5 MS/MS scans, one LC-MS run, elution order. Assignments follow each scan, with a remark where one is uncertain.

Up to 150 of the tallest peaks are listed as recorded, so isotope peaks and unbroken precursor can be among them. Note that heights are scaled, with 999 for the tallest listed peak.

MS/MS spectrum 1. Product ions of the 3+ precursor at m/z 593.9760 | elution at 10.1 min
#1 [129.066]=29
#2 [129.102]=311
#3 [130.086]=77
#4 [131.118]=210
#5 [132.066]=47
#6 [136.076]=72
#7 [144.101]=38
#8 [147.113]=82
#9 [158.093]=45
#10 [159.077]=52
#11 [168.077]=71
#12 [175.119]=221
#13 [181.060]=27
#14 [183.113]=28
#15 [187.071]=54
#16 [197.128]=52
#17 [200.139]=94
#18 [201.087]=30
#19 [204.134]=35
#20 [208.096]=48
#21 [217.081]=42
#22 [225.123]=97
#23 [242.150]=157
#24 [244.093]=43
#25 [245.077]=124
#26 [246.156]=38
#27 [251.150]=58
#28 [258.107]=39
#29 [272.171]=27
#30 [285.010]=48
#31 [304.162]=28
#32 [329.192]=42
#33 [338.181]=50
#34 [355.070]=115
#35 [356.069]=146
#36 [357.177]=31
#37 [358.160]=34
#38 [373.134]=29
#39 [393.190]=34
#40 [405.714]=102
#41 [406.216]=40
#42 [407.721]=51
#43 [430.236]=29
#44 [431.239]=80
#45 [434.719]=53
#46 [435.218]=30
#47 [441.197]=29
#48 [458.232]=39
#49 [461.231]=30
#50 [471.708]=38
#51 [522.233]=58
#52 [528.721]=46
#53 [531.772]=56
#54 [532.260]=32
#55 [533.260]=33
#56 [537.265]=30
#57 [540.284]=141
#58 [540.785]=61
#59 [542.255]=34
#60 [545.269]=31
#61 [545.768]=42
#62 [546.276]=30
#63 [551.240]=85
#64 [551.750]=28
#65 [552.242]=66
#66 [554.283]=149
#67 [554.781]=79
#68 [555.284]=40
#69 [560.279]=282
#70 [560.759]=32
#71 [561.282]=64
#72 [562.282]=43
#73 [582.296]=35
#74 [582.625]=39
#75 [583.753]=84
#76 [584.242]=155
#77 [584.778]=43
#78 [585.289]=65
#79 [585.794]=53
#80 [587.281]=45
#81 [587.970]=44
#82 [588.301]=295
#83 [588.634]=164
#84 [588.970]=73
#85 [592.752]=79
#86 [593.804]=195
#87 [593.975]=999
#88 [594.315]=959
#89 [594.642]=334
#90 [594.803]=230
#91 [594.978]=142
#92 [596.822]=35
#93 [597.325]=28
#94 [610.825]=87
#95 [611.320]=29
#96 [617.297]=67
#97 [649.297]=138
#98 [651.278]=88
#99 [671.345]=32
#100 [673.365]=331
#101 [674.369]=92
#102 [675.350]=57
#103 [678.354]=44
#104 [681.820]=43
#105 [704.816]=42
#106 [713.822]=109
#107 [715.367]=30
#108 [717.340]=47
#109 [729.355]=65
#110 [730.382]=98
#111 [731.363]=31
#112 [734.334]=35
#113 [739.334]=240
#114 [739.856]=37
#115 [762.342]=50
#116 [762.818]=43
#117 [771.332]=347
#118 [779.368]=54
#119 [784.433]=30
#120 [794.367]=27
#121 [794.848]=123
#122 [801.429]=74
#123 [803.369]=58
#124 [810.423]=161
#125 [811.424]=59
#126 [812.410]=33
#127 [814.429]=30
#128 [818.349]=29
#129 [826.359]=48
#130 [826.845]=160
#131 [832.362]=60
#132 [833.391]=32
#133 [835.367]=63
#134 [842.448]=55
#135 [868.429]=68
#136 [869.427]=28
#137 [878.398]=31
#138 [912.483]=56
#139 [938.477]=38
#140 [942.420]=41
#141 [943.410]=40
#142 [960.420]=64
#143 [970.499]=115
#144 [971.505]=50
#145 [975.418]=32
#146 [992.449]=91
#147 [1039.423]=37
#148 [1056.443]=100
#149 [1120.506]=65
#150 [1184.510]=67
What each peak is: 158.093 [y1-NH3+] | 175.119 [y1+] | 405.714 [y6++] | 406.216 [y6++ isotope] | 431.239 [y3+] | 461.231 [y7-NH3++] | 545.269 [b8-H2O++] | 545.768 [b8-NH3++] | 554.283 [b8++] | 554.781 [b8++ isotope] | 555.284 [b8++ 2nd isotope] | 560.279 [y4+] | 561.282 [y4+ isotope] | 562.282 [y4+ 2nd isotope] | 582.296 [b4-H2O+] | 587.970 [precursor-H2O+++] | 588.301 [precursor-NH3+++] | 588.634 [precursor-NH3+++ isotope] | 588.970 [precursor-NH3+++ 2nd isotope] | 593.975 [precursor+++] | 594.315 [precursor+++ isotope] | 610.825 [b9++] | 611.320 [b9++ isotope] | 673.365 [y5+] | 674.369 [y5+ isotope] | 675.350 [b10++] | 729.355 [b5+] | 810.423 [y6+] | 811.424 [y6+ isotope] | 812.410 [y12++] | 842.448 [b6+] | 938.477 [y7+] | 970.499 [b7+] | 971.505 [b7+ isotope]
ID: RK(+58.01)QEELQHLEQQR - 70% or something unlisted - 30%

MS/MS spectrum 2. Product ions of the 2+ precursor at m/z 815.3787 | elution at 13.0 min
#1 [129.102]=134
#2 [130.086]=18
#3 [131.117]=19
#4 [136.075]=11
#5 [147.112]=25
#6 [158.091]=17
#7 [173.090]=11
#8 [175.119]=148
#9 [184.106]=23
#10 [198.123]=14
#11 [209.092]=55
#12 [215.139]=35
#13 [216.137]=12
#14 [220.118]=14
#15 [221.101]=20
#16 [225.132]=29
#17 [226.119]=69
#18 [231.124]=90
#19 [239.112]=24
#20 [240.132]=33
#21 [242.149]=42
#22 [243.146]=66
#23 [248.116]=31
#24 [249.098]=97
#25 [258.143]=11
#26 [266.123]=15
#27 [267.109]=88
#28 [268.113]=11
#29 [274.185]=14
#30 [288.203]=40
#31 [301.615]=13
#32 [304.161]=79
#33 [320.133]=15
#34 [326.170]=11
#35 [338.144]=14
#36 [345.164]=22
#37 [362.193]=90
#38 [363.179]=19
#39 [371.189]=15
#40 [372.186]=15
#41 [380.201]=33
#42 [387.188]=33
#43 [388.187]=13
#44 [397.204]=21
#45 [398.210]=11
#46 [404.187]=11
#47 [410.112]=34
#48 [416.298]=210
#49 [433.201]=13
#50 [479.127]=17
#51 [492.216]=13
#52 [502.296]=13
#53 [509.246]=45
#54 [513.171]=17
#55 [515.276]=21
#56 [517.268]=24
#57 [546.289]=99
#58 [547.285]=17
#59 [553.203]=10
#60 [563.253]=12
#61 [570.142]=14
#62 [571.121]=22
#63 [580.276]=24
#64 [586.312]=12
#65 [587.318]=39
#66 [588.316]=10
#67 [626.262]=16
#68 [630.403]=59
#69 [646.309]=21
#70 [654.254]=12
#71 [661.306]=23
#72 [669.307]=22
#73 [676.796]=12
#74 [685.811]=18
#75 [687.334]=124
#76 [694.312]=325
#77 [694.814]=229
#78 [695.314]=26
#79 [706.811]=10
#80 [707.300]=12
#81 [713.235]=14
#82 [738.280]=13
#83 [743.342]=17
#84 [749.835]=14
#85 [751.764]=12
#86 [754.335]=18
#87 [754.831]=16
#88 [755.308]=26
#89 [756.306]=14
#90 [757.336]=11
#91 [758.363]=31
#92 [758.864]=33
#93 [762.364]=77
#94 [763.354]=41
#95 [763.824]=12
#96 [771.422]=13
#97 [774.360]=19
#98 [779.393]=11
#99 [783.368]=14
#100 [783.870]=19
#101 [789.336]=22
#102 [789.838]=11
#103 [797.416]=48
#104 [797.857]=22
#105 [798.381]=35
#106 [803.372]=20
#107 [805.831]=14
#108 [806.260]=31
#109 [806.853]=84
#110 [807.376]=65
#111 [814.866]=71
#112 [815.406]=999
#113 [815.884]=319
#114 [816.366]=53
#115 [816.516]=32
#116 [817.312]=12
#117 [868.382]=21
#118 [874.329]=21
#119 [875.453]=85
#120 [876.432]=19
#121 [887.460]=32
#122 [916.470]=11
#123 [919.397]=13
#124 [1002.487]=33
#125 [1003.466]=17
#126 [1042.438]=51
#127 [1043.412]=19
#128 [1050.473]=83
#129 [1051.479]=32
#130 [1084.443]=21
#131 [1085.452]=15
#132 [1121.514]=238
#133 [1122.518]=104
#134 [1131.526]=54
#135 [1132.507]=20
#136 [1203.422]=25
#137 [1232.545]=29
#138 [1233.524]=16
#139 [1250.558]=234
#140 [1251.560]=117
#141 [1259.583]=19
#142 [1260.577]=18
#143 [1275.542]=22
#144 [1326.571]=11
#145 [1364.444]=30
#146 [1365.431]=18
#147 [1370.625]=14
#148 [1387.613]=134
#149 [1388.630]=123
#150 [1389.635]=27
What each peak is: nothing assigned
ID: unidentified

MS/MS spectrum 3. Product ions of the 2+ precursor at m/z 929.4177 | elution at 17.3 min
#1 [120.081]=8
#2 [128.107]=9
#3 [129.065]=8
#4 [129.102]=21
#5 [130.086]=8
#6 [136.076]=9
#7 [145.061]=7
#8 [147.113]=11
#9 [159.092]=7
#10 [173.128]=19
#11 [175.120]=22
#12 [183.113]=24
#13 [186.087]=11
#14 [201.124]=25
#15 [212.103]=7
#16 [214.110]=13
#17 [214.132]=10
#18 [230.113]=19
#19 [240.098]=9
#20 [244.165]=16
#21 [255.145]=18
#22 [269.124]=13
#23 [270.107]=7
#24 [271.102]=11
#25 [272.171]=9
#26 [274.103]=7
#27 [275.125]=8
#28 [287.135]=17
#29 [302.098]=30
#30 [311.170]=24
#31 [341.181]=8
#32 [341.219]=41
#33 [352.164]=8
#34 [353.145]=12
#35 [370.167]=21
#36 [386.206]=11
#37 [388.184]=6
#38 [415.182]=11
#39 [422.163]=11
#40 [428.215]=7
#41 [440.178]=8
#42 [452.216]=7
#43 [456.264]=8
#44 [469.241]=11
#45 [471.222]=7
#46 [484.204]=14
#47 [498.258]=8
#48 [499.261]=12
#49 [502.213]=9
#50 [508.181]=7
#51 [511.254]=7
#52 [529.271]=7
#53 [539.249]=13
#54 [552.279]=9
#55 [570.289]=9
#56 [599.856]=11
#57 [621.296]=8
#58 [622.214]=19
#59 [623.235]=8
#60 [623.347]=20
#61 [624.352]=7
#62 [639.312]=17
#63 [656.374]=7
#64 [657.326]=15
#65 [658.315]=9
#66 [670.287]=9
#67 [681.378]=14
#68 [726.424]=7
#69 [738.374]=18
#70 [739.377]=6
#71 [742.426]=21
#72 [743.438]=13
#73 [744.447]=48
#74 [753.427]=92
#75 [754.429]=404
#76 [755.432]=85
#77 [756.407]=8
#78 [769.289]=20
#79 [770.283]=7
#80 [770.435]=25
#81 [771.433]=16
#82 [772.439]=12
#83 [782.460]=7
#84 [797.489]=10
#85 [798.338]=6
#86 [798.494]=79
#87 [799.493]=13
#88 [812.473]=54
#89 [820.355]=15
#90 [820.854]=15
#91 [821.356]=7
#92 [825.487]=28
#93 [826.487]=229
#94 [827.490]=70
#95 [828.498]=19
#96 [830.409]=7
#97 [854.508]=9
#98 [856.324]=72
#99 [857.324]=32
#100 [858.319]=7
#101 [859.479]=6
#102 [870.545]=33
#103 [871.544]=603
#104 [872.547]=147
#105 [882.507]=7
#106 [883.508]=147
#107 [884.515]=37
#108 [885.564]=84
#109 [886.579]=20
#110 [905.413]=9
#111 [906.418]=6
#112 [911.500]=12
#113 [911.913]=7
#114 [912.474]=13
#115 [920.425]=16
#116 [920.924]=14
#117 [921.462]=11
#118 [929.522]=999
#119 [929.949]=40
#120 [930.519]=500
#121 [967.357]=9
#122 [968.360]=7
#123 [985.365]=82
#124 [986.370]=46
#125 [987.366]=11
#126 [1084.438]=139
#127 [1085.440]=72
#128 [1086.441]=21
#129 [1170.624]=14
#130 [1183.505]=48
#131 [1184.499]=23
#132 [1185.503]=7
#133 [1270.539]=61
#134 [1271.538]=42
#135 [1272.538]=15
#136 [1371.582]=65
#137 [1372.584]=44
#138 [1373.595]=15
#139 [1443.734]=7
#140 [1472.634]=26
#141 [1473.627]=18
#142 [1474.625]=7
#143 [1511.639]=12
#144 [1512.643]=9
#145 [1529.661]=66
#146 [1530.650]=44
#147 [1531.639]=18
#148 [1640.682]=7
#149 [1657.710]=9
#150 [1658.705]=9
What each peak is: 120.081 [Imm-F] | 173.128 [a2+] | 183.113 [b2-H2O+] | 201.124 [b2+] | 269.124 [int TQG-H2O] | 287.135 [int TQG] | 311.170 [b3-H2O+] | 386.206 [b4+] | 388.184 [int TQGT] | 469.241 [b5-H2O+] | 508.181 [y4+] | 570.289 [b6-H2O+] | 657.326 [b7-H2O+] | 769.289 [y6+] | 820.355 [y15-H2O++] | 820.854 [y15-H2O++ isotope] | 821.356 [y15-H2O++ 2nd isotope] | 856.324 [y7+] | 857.324 [y7+ isotope] | 967.357 [y8-H2O+] | 968.360 [y8-H2O+ isotope] | 985.365 [y8+] | 986.370 [y8+ isotope] | 987.366 [y8+ 2nd isotope] | 1084.438 [y9+] | 1085.440 [y9+ isotope] | 1086.441 [y9+ 2nd isotope] | 1183.505 [y10+] | 1184.499 [y10+ isotope] | 1185.503 [y10+ 2nd isotope] | 1270.539 [y11+] | 1271.538 [y11+ isotope] | 1272.538 [y11+ 2nd isotope] | 1371.582 [y12+] | 1372.584 [y12+ isotope] | 1373.595 [y12+ 2nd isotope] | 1472.634 [y13+] | 1473.627 [y13+ isotope] | 1474.625 [y13+ 2nd isotope] | 1511.639 [y14-H2O+] | 1512.643 [y14-H2O+ isotope] | 1529.661 [y14+] | 1640.682 [y15-NH3+] | 1657.710 [y15+] | 1658.705 [y15+ isotope]
ID: VTQGTTSVVQ[+0.9840]SFNRGDC[+58.0055] - 90%

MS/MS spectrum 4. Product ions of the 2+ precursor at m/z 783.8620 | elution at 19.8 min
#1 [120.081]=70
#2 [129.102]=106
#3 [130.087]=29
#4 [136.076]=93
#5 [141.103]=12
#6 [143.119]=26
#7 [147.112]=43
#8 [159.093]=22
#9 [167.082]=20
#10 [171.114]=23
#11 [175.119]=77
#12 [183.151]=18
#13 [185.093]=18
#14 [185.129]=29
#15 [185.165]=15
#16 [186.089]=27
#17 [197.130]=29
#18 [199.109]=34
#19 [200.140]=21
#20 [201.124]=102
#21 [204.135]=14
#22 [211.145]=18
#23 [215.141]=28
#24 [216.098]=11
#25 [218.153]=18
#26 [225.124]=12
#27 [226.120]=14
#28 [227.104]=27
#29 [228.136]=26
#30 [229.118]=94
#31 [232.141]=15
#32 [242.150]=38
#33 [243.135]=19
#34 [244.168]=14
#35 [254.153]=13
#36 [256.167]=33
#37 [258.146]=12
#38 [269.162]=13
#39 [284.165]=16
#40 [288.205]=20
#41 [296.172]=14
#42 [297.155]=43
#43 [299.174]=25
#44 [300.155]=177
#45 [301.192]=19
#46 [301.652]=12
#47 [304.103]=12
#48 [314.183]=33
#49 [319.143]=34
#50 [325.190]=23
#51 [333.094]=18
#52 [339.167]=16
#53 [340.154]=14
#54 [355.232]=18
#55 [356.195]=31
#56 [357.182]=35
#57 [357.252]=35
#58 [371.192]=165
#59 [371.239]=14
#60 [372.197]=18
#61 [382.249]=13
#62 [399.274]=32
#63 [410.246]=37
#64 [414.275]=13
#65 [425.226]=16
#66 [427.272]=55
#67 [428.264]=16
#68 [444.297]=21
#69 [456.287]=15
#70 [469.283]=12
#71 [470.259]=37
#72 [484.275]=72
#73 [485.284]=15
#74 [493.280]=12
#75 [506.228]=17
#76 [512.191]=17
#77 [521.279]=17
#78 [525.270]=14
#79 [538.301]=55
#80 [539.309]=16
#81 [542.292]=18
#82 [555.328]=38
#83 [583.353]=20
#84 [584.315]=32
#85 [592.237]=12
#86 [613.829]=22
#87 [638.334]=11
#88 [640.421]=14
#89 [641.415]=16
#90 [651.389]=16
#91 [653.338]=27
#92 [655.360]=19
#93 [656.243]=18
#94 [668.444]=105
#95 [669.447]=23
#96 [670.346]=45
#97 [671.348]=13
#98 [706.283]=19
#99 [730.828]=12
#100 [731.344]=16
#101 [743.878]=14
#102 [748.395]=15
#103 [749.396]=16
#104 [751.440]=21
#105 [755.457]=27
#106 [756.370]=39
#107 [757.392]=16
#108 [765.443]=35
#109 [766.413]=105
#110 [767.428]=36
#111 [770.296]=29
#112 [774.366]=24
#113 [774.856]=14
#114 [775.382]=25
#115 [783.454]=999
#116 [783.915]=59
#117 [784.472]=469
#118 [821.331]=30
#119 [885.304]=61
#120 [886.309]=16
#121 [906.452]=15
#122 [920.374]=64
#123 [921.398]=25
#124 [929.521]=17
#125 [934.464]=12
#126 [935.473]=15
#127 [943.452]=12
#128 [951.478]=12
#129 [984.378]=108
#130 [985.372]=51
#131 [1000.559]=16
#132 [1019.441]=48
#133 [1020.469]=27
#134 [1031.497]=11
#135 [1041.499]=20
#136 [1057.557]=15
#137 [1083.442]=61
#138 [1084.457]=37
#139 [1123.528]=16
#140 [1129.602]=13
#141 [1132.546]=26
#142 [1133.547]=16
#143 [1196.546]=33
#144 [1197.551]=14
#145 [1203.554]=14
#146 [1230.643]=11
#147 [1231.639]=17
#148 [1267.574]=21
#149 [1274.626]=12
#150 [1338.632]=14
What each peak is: 129.102 [y1-H2O+] | 130.087 [y1-NH3+] | 147.112 [y1+] | 201.124 [a2+] | 229.118 [b2+] | 256.167 [int IAA] | 300.155 [b3+] | 355.232 [int AALV] | 371.192 [b4+] | 372.197 [b4+ isotope] | 484.275 [b5+] | 512.191 [y4+] | 583.353 [b6+] | 592.237 [y6-CH4SO+] | 656.243 [y6+] | 706.283 [y7-CH4SO+] | 774.856 [precursor-H2O++] | 885.304 [y8+] | 886.309 [y8+ isotope] | 920.374 [y9-CH4SO+] | 951.478 [b10-NH3+] | 984.378 [y9+] | 1019.441 [y10-CH4SO+] | 1083.442 [y10+] | 1196.546 [y11+] | 1197.551 [y11+ isotope] | 1267.574 [y12+]
ID: DIAALVVDNGSGM[+15.9949]C[+58.0055]K - 90%
Protein match: Actin, cytoplasmic 1 (Actb, P60710); Protein's organism: Mus musculus

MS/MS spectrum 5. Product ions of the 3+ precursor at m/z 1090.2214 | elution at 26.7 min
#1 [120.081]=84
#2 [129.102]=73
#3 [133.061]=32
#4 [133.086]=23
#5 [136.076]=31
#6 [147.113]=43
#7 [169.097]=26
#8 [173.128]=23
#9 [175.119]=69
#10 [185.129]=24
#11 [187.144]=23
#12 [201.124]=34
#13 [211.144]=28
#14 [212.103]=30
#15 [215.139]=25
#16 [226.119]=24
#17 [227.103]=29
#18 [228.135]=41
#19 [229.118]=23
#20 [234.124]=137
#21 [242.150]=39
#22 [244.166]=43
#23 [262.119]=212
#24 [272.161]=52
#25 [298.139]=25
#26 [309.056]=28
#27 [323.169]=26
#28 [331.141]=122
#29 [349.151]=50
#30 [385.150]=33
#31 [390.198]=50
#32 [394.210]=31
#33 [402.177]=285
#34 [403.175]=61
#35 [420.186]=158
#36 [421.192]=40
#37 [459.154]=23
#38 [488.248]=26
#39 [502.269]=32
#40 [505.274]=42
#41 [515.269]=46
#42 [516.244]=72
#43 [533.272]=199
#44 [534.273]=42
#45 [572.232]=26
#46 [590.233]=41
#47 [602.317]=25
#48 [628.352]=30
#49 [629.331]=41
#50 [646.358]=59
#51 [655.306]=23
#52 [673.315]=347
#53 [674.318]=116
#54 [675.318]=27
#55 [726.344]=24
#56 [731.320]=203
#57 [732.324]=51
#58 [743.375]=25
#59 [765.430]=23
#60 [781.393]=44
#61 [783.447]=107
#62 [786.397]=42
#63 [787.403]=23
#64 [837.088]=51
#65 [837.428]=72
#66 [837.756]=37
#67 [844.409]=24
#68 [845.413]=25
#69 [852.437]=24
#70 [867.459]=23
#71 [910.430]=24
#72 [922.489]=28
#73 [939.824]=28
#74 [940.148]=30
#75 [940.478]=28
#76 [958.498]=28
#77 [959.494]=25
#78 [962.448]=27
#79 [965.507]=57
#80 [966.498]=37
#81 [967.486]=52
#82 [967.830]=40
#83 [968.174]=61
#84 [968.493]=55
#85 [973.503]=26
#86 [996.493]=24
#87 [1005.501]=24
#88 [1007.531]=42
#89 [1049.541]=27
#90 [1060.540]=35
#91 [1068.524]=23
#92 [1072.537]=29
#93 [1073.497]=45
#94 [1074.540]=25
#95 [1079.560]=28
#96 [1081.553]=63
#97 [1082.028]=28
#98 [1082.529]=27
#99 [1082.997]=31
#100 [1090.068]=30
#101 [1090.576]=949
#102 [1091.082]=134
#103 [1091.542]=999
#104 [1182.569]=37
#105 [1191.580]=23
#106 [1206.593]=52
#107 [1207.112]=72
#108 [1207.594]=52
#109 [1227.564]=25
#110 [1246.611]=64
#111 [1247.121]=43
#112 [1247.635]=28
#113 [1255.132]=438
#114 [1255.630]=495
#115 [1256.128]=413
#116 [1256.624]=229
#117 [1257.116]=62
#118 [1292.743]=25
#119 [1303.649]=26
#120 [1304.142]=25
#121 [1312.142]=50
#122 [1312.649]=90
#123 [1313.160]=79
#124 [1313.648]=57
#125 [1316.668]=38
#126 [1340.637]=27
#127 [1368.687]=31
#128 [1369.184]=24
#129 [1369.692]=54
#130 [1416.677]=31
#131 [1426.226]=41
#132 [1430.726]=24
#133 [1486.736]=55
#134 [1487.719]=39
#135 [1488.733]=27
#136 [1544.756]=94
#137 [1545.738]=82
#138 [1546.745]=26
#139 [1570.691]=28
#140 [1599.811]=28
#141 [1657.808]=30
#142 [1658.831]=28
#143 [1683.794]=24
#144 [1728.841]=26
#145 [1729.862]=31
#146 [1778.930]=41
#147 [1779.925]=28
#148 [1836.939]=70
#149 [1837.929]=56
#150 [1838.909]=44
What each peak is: 120.081 [Imm-F] | 129.102 [y1-H2O+] | 147.113 [y1+] | 169.097 [int PA] | 185.129 [int AI] | 211.144 [int IP] | 212.103 [int NP] | 226.119 [int PQ] | 228.135 [int IN] | 234.124 [a2+] | 242.150 [int AIG] | 262.119 [b2+] | 272.161 [int SAI] | 323.169 [int PPQ] | 331.141 [b3-H2O+] | 349.151 [b3+] | 390.198 [y3+] | 394.210 [int PPQA] | 402.177 [b4-H2O+] | 420.186 [b4+] | 421.192 [b4+ isotope] | 505.274 [a5+] | 515.269 [b5-H2O+] | 516.244 [b5-NH3+] | 533.272 [b5+] | 534.273 [b5+ isotope] | 628.352 [b6-H2O+] | 629.331 [b6-NH3+] | 646.358 [b6+] | 655.306 [y6-H2O+] | 673.315 [y6+] | 674.318 [y6+ isotope] | 675.318 [y6+ 2nd isotope] | 743.375 [b7-NH3+] | 786.397 [y7+] | 787.403 [y7+ isotope] | 1206.593 [y22++] | 1246.611 [y23-NH3++] | 1247.121 [y23-NH3++ isotope] | 1255.132 [y23++] | 1255.630 [y23++ isotope] | 1256.128 [y23++ 2nd isotope] | 1256.624 [y23++ 3rd isotope] | 1303.649 [y24-NH3++] | 1304.142 [y24-NH3++ isotope] | 1312.142 [y24++] | 1312.649 [y24++ isotope] | 1313.160 [y24++ 2nd isotope] | 1368.687 [y25++] | 1369.184 [y25++ isotope] | 1369.692 [y25++ 2nd isotope] | 1416.677 [y12+] | 1487.719 [y13+] | 1488.733 [y13+ isotope] | 1544.756 [y14+] | 1657.808 [y15+] | 1728.841 [y16+]
ID: NFSAIINPPQAC[+58.0055]ILAIGASEDK[+58.0055]LIPADNEK - 35% or something unlisted - 65%

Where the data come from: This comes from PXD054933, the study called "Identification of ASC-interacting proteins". Taxon: Mus musculus. Recorded for this sample: material: bone marrow-derived macrophages; genotype: wild type; treatment: LPS plus ATP; dose: LPS 500 ng/mL, ATP 5 mM; extract: anti-ASC immunoprecipitation. Proteins were subjected to digestion with trypsin. Acquisition details: instrument Q Exactive HF, fragmentation HCD.